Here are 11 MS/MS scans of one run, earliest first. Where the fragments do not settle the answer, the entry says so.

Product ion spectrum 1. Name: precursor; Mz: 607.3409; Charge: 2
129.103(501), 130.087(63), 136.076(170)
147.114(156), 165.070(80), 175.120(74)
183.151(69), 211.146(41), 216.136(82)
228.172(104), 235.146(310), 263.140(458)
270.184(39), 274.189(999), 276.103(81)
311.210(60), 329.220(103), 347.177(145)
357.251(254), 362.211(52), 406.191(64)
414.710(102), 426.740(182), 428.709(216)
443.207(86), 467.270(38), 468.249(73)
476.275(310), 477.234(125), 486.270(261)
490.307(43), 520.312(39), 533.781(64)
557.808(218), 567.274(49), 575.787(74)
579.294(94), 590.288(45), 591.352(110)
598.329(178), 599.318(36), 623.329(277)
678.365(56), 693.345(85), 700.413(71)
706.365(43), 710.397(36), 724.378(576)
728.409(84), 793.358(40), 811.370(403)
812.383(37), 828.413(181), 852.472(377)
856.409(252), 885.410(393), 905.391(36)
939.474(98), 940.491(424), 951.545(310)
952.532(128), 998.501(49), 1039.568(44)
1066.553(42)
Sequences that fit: {"VYVKTHPDVR": "99%"}
Mods: none
Share of listed intensity explained: 54%
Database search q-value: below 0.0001
Residues whose order the peaks leave open: P7-D8
Peak assignments: [(175.120, "y1"), (274.189, "y2"), (486.270, "y4"), (623.329, "y5"), (724.378, "y6"), (852.472, "y7"), (426.740, "y7++"), (951.545, "y8"), (476.275, "y8++"), (557.808, "y9++"), (263.140, "b2"), (362.211, "b3"), (490.307, "b4"), (591.352, "b5"), (728.409, "b6"), (940.491, "b8"), (1039.568, "b9"), (706.365, "y6-H2O"), (467.270, "y8-H2O++"), (710.397, "b6-H2O"), (235.146, "a2"), (700.413, "a6"), (228.172, "int VK"), (136.076, "immonium Y")]
Apparently also in the isolation window: SKLPEDASNPR (2+, m/z 607.31): b2 216.136, b3 329.220, b8 828.413, y8 885.410, y9 998.501

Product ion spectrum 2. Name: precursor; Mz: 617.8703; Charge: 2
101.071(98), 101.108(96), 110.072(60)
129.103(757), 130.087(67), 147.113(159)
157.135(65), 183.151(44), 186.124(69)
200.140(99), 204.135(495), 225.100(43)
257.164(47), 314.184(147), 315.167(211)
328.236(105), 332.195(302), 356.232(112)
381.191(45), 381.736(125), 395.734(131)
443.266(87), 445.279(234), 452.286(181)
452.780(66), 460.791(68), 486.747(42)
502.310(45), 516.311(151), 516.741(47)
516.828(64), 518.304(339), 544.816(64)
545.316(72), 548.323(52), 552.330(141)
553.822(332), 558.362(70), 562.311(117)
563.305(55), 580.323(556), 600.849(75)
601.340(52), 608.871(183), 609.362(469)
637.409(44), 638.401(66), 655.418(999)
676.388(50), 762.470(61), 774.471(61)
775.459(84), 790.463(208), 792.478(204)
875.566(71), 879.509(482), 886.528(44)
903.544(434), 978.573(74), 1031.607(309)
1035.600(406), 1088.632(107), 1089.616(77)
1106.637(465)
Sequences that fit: {"KAGVSHPLLQGK": "99%"}
Mods: none
Share of listed intensity explained: 90%
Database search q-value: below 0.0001
Residues whose order the peaks leave open: none
Peak assignments: [(147.113, "y1"), (204.135, "y2"), (332.195, "y3"), (445.279, "y4"), (558.362, "y5"), (655.418, "y6"), (792.478, "y7"), (879.509, "y8"), (978.573, "y9"), (1035.600, "y10"), (518.304, "y10++"), (1106.637, "y11"), (553.822, "y11++"), (200.140, "b2"), (257.164, "b3"), (356.232, "b4"), (443.266, "b5"), (580.323, "b6"), (790.463, "b8"), (395.734, "b8++"), (903.544, "b9"), (1031.607, "b10"), (516.311, "b10++"), (1088.632, "b11"), (544.816, "b11++"), (129.103, "y1-H2O"), (130.087, "y1-NH3"), (186.124, "y2-H2O"), (314.184, "y3-H2O"), (315.167, "y3-NH3"), (775.459, "y7-NH3"), (1089.616, "y11-NH3"), (545.316, "y11-NH3++"), (562.311, "b6-H2O"), (886.528, "b9-NH3"), (101.108, "a1"), (328.236, "a4"), (552.330, "a6"), (762.470, "a8"), (608.871, "precursor-H2O++"), (609.362, "precursor-NH3++"), (225.100, "int SH"), (381.191, "int GVSH"), (452.286, "int PLLQ"), (101.071, "immonium Q"), (110.072, "immonium H")]

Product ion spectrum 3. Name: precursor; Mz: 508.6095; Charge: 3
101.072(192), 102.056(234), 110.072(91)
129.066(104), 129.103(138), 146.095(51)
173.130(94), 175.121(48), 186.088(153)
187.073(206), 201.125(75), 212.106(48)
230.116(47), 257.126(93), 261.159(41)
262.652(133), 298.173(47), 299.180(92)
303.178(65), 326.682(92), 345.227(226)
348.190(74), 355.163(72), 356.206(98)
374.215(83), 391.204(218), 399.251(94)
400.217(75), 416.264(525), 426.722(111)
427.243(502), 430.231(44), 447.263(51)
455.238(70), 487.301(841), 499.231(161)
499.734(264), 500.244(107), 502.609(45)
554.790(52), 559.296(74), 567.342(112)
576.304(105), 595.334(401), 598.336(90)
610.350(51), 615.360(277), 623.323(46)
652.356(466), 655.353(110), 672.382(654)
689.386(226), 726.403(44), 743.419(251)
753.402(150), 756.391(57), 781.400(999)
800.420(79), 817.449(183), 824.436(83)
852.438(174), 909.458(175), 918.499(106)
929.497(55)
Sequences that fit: {"RAQAPAGEAGQAAGRI": "99%"}
Mods: none
Share of listed intensity explained: 75%
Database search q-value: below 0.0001
Residues whose order the peaks leave open: R1-Q3, G14-I16
Peak assignments: [(345.227, "y3"), (416.264, "y4"), (487.301, "y5"), (615.360, "y6"), (672.382, "y7"), (743.419, "y8"), (356.206, "b3"), (427.243, "b4"), (262.652, "b5++"), (595.334, "b6"), (298.173, "b6++"), (652.356, "b7"), (326.682, "b7++"), (781.400, "b8"), (391.204, "b8++"), (852.438, "b9"), (426.722, "b9++"), (909.458, "b10"), (455.238, "b10++"), (598.336, "y6-NH3"), (655.353, "y7-NH3"), (399.251, "a4"), (567.342, "a6"), (753.402, "a8"), (824.436, "a9"), (502.609, "precursor-H2O+++"), (129.066, "int AG"), (186.088, "int GQ"), (187.073, "int GE"), (257.126, "int AGQ"), (355.163, "int PAGE"), (101.072, "immonium Q"), (102.056, "immonium E")]
Apparently also in the isolation window: VTQLEVSGGK (2+, m/z 509.29): b2 201.125, y3 261.159, y4 348.190, y6 576.304, y7 689.386, y8 817.449, y9 918.499

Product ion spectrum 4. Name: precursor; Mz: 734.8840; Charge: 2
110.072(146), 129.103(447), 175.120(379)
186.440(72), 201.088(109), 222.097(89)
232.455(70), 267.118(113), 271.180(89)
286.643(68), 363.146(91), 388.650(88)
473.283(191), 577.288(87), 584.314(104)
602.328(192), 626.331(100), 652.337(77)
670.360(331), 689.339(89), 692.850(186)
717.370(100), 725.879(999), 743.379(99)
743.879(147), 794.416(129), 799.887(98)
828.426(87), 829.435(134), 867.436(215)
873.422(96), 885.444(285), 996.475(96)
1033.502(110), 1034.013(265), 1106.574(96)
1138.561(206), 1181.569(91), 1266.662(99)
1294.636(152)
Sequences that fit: {"EALGGRGPEENALR": "99%"}
Mods: none
Share of listed intensity explained: 55%
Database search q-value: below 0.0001
Residues whose order the peaks leave open: L3-R6, P8-E9, N11-A12
Peak assignments: [(175.120, "y1"), (473.283, "y4"), (602.328, "y5"), (828.426, "y7"), (885.444, "y8"), (670.360, "y13++"), (201.088, "b2"), (584.314, "b6"), (867.436, "b9"), (996.475, "b10"), (1181.569, "b12"), (1294.636, "b13"), (271.180, "y2-NH3"), (1138.561, "y11-NH3"), (626.331, "y12-NH3++"), (725.879, "precursor-H2O++")]

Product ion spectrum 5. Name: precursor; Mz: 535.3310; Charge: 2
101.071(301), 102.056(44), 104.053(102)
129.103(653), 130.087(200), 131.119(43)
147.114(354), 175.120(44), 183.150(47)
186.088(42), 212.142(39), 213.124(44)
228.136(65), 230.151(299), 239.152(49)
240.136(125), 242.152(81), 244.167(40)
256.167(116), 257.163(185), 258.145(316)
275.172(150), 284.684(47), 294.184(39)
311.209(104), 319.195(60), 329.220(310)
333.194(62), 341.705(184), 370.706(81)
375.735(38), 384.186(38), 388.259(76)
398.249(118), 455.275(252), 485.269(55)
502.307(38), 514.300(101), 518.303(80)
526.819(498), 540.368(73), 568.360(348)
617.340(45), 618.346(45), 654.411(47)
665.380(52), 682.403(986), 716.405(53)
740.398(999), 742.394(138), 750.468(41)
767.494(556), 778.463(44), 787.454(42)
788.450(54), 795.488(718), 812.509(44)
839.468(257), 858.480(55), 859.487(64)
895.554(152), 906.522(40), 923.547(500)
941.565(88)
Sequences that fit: {"RLANLNLQK": "99%"}
Mods: none
Share of listed intensity explained: 65%
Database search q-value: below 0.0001
Residues whose order the peaks leave open: R1-N4
Peak assignments: [(147.114, "y1"), (275.172, "y2"), (388.259, "y3"), (455.275, "b4"), (568.360, "b5"), (284.684, "b5++"), (682.403, "b6"), (341.705, "b6++"), (795.488, "b7"), (398.249, "b7++"), (923.547, "b8"), (129.103, "y1-H2O"), (130.087, "y1-NH3"), (257.163, "y2-H2O"), (258.145, "y2-NH3"), (665.380, "b6-NH3"), (333.194, "b6-NH3++"), (778.463, "b7-NH3"), (906.522, "b8-NH3"), (540.368, "a5"), (654.411, "a6"), (767.494, "a7"), (895.554, "a8"), (526.819, "precursor-NH3++"), (186.088, "int AN"), (228.136, "int NL"), (242.152, "int LQ"), (101.071, "immonium Q")]
Apparently also in the isolation window: TKVPELPER (2+, m/z 534.81): y1 175.120, b2 230.151, b3 329.220, y4 514.300, y6 740.398, y7 839.468

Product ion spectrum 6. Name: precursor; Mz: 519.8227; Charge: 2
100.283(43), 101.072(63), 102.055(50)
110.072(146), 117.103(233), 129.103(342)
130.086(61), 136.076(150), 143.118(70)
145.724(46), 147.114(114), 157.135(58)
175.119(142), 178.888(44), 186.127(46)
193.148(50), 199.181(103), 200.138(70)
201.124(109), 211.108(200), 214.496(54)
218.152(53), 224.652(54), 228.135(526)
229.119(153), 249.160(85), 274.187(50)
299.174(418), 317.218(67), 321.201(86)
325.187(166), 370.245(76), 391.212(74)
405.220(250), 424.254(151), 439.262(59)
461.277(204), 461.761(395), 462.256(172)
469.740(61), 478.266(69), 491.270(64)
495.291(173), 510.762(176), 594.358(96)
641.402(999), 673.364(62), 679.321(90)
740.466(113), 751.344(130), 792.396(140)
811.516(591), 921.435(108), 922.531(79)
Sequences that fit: {"VQAVPVQVAK": "99%"}
Mods: none
Share of listed intensity explained: 56%
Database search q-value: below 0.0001
Residues whose order the peaks leave open: V1-Q2
Peak assignments: [(147.114, "y1"), (218.152, "y2"), (317.218, "y3"), (641.402, "y6"), (321.201, "y6++"), (740.466, "y7"), (811.516, "y8"), (228.135, "b2"), (299.174, "b3"), (495.291, "b5"), (594.358, "b6"), (129.103, "y1-H2O"), (130.086, "y1-NH3"), (201.124, "y2-NH3"), (922.531, "y9-NH3"), (211.108, "b2-NH3"), (478.266, "b5-NH3"), (200.138, "a2"), (325.187, "int PVQ"), (424.254, "int VPVQ"), (101.072, "immonium Q")]

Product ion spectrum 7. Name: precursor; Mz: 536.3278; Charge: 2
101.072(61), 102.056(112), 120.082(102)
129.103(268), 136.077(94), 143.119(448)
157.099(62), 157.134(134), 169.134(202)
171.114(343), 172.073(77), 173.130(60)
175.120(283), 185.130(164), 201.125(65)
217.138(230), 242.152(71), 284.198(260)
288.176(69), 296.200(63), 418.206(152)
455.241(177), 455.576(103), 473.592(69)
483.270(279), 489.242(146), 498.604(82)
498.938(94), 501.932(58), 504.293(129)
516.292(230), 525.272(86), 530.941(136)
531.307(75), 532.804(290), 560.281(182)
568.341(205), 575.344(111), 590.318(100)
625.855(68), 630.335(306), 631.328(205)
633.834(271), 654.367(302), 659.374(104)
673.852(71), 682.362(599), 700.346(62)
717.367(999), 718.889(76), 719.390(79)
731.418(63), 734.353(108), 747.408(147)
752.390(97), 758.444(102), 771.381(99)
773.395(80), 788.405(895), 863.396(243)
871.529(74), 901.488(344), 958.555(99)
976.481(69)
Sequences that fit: {"LSLVQGVVEK": "90%"}
Mods: none
Share of listed intensity explained: 9%
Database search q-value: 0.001
Residues whose order the peaks leave open: Q5-K10
Peak assignments: [(659.374, "y6"), (758.444, "y7"), (871.529, "y8"), (958.555, "y9"), (201.125, "b2"), (129.103, "y1-H2O"), (296.200, "b3-H2O"), (173.130, "a2"), (101.072, "immonium Q"), (102.056, "immonium E")]
Apparently also in the isolation window: TREFAEELAAAGADR (3+, m/z 536.27): y1 175.120, y4 418.206, y5 489.242, y6 560.281, b6 734.353, b7 863.396, b8 976.481

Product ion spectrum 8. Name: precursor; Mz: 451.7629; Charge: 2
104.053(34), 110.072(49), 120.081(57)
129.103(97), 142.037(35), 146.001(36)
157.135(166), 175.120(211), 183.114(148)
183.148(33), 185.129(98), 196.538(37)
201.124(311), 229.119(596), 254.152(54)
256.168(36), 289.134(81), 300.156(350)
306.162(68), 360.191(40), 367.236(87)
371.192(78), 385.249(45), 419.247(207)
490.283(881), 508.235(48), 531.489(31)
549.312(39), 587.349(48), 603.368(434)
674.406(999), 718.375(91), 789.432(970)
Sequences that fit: {"LDALALMR": "99%"}
Mods: none
Share of listed intensity explained: 85%
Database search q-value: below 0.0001
Residues whose order the peaks leave open: none
Peak assignments: [(175.120, "y1"), (306.162, "y2"), (419.247, "y3"), (490.283, "y4"), (603.368, "y5"), (674.406, "y6"), (789.432, "y7"), (229.119, "b2"), (300.156, "b3"), (289.134, "y2-NH3"), (201.124, "a2"), (157.135, "int AL-CO"), (185.129, "int AL"), (256.168, "int ALA"), (371.192, "int DALA"), (104.053, "immonium M")]

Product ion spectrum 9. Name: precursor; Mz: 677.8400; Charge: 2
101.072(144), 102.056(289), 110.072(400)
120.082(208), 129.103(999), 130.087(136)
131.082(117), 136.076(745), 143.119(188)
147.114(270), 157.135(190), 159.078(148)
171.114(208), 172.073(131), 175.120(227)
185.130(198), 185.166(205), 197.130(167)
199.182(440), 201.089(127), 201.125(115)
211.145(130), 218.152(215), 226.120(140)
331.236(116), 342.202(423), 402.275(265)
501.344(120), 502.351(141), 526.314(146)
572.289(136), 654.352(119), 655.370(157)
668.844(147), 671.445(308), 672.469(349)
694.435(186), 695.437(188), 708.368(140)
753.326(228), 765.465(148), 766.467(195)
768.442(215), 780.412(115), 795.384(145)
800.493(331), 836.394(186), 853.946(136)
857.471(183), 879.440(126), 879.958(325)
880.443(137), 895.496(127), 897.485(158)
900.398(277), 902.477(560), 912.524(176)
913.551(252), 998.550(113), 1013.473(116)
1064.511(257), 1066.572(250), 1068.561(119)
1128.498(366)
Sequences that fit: {"ILDLFEM(ox)SAGSR": "90%"}
Mods: oxidation on M7
Share of listed intensity explained: 22%
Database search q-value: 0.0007
Residues whose order the peaks leave open: E6-S11
Peak assignments: [(175.120, "y1"), (753.326, "y7"), (900.398, "y8"), (1013.473, "y9"), (1128.498, "y10"), (342.202, "b3"), (836.394, "y8-CH4SO"), (1064.511, "y10-CH4SO"), (199.182, "a2"), (668.844, "precursor-H2O++"), (102.056, "immonium E"), (120.082, "immonium F")]
Apparently also in the isolation window: KPLLGNAAEGNYEAVVALAK (3+, m/z 676.71): y1 147.114, y2 218.152, y3 331.236, y4 402.275, y5 501.344, y7 671.445, b8 765.465, y8 800.493

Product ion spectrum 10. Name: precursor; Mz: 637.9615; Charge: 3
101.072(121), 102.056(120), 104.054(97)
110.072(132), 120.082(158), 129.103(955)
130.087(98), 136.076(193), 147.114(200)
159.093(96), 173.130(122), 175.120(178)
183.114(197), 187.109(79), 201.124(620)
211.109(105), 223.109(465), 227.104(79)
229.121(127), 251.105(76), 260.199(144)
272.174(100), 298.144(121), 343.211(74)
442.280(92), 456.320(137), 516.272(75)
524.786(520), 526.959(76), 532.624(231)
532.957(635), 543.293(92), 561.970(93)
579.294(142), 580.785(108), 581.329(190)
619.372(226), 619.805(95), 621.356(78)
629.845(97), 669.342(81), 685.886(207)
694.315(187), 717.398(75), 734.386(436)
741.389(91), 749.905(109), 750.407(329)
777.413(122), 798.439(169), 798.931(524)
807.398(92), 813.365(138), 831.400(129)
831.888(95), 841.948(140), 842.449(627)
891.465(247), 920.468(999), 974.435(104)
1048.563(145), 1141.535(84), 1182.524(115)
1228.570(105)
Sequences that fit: {"SYAASHLDEMLDQFER": "90%"}
Mods: none
Share of listed intensity explained: 18%
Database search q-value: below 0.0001
Residues whose order the peaks leave open: S1-Y2, A3-L7, D8-E9, Q13-E15
Peak assignments: [(175.120, "y1"), (579.294, "y4"), (694.315, "y5"), (807.398, "y6"), (1182.524, "y9"), (831.400, "y14++"), (251.105, "b2"), (974.435, "b9"), (223.109, "a2"), (101.072, "immonium Q"), (102.056, "immonium E"), (104.054, "immonium M"), (110.072, "immonium H"), (120.082, "immonium F"), (136.076, "immonium Y")]

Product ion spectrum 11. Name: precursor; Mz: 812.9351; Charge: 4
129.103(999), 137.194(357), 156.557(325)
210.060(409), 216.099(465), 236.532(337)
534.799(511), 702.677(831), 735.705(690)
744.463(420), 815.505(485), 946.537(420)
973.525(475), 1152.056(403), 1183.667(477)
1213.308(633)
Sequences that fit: {"LKAEMDIPVFHDDQHGTAVVVMAGLINSLK": "60%"}
Peak assignments: [(744.463, "y7"), (815.505, "y8"), (946.537, "y9"), (1152.056, "b21++"), (129.103, "y1-H2O")]

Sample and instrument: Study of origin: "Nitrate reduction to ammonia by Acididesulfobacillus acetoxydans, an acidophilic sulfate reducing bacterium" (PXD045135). Source species: Acididesulfobacillus acetoxydans. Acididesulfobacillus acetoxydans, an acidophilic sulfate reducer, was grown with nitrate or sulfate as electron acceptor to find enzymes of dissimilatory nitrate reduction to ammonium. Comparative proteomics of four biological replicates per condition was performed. Digestion was done with trypsin. Data were collected with HCD fragmentation on Orbitrap Exploris 480.